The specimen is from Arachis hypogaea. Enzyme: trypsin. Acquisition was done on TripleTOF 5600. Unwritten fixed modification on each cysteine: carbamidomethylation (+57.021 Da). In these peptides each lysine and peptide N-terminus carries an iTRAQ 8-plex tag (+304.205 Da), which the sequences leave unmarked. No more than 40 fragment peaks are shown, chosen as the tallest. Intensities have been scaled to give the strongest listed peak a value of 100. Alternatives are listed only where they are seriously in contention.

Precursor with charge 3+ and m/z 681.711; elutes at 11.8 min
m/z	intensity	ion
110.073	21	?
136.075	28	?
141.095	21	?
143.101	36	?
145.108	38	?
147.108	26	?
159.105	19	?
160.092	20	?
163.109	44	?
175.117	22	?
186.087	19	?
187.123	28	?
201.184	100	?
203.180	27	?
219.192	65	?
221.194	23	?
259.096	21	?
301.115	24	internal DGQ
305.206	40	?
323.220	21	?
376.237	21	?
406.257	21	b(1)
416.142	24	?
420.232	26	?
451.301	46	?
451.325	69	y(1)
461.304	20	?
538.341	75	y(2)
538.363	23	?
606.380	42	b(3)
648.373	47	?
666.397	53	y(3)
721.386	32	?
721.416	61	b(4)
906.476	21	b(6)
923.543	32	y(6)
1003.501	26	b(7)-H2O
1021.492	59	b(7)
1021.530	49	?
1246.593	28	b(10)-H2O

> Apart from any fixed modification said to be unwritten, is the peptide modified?
No, there is none to report.

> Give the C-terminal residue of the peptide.
It is lysine (K).

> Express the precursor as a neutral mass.
Multiplying (m/z − 1.00728) by 3 gives a neutral mass of 2042.111 Da.

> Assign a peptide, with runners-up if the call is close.
TSIDGQDVGSIQSK
Match confidence: 99%
Runners-up: none in contention

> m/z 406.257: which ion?
The m/z 406.257 peak is b(1), meaning the first residue (T), charge 1+.

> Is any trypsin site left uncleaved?
No, none.

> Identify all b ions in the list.
b1, b3, b4, b6 and b7.